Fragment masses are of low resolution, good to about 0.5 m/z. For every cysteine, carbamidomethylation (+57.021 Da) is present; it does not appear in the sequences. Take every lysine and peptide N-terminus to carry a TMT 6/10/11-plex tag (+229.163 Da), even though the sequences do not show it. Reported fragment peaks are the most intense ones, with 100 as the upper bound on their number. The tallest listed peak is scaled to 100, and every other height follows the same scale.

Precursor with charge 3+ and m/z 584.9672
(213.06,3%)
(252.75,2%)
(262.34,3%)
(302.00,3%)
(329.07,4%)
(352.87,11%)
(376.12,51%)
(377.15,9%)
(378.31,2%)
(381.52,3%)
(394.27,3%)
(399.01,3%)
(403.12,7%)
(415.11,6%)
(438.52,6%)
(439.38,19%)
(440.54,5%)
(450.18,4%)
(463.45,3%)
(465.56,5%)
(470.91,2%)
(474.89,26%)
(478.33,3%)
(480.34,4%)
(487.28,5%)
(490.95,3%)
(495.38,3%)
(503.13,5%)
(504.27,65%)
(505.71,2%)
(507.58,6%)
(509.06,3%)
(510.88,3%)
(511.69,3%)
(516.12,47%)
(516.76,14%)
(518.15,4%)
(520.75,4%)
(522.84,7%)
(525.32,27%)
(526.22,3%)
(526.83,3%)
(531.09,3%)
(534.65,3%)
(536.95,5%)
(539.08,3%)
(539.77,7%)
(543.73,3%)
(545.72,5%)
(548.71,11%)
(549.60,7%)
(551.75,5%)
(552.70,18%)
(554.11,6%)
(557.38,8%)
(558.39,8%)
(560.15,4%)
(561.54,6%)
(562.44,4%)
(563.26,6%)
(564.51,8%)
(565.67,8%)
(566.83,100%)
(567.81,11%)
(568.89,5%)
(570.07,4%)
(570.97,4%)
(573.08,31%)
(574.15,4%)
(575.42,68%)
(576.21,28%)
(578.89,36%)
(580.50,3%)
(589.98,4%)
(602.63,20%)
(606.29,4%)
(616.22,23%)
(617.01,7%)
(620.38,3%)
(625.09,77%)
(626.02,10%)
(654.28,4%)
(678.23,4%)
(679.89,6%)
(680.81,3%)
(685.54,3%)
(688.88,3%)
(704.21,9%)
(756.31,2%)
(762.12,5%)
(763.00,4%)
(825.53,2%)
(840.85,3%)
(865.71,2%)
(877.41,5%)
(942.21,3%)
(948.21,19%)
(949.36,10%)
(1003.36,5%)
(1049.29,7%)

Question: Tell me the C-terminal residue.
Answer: K (lysine).

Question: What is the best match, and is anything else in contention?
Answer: M(+15.99)QEQDATEAQK (confidence 99%)

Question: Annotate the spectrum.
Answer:
m/z 376.12: y1
m/z 504.27: y2
m/z 575.42: y3
m/z 704.21: y4
m/z 352.87: y4²⁺
m/z 877.41: b5
m/z 439.38: b5²⁺
m/z 948.21: b6
m/z 474.89: b6²⁺
m/z 1049.29: b7
m/z 525.32: b7²⁺
m/z 557.38: y3-H2O
m/z 516.12: b7-H2O²⁺
m/z 625.09: b9²⁺ or y9²⁺
m/z 578.89: precursor-H2O³⁺
m/z 949.36: b6 iso1

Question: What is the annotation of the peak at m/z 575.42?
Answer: At m/z 575.42 the ion is y3, which denotes the last 3 residues (AQK), charge 1+.

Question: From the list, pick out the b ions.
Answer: b5, b6 and b7.

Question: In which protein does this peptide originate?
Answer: rRNA-processing protein EBP2 (EBP2, P36049), residues 91 to 101.

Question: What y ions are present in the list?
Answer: y1, y2, y3 and y4.